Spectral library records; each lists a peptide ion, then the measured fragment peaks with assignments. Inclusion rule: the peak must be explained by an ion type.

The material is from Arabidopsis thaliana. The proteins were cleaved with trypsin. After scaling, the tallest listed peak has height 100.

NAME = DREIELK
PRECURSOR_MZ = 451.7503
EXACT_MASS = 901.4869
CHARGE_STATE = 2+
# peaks
147.113 35 (y1)
260.198 28 (y2)
384.150 7 (b3-NH3)
394.238 14 (y6(2+))
401.178 7 (b3)
514.264 13 (b4)
615.310 15 (a5)
643.304 100 (b5)
728.395 18 (a6)
756.391 30 (b6)
Assignment confidence: high, 95%

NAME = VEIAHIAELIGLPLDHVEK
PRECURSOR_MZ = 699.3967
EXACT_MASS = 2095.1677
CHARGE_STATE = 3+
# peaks
147.112 2 (y1)
183.149 2 (int(LP-CO))
201.124 4 (a2)
211.144 1 (int(LP))
229.117 6 (b2)
237.134 2 (int(HV))
258.144 2 (y2-H2O)
276.154 1 (y2)
322.186 4 (int(IAH))
326.170 2 (int(PLD))
342.201 1 (b3)
352.160 2 (int(DHV))
366.174 1 (int(LDH))
375.222 2 (y3)
410.220 1 (y7-H2O(2+))
419.225 29 (y7(2+))
432.234 4 (b8(2+))
451.228 2 (int(EIAH))
463.227 8 (int(PLDH))
481.206 1 (int(DHVE))
488.775 3 (b9(2+))
512.281 11 (y4)
550.298 11 (b5)
562.296 13 (int(PLDHV))
627.307 8 (y5)
663.381 16 (b6)
691.337 9 (int(PLDHVE))
734.417 12 (b7)
740.390 8 (y6)
819.428 6 (y7-H2O)
837.443 100 (y7)
863.456 46 (b8)
948.547 6 (a9)
950.529 4 (y8)
958.532 2 (b9-H2O)
976.542 45 (b9)
1007.548 36 (y9)
1089.625 8 (b10)
1120.627 4 (y10)
1146.646 42 (b11)
1233.710 2 (y11)
1259.732 3 (b12)
Assignment confidence: very high, 99%

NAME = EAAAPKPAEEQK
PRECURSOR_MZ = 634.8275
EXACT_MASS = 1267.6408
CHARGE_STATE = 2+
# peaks
141.101 2 (int(AP-CO))
147.112 6 (y1)
169.097 4 (int(AP))
173.092 15 (a2)
183.076 4 (b2-H2O)
201.086 27 (b2)
226.154 37 (int(PK))
254.113 21 (b3-H2O)
257.161 6 (y2-H2O)
258.144 13 (y2-NH3)
272.123 41 (b3)
275.169 12 (y2)
298.138 2 (int(PAE))
343.157 4 (b4)
463.750 7 (y8(2+))
499.268 6 (y9(2+))
555.242 4 (int(PAEEQ))
625.819 16 (precursor-H2O(2+))
652.329 7 (int(PKPAEE))
683.333 7 (y6-H2O)
701.343 73 (y6)
829.439 6 (y7)
926.491 100 (y8)
997.518 14 (y9)
1068.563 6 (y10)
1122.541 14 (b11)
Assignment confidence: very high, 99%

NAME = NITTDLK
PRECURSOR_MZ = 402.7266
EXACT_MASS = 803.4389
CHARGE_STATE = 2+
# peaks
147.113 21 (y1)
200.140 89 (a2)
215.139 3 (int(IT))
217.082 3 (int(TD))
228.134 13 (b2)
260.197 48 (y2)
300.119 12 (int(TTD-H2O))
318.130 24 (int(TTD))
375.228 14 (y3)
430.229 13 (b4)
431.212 5 (int(ITTD))
458.261 4 (y4-H2O)
476.271 17 (y4)
559.312 4 (y5-H2O)
577.320 100 (y5)
690.402 6 (y6)
Assignment confidence: very high, 99%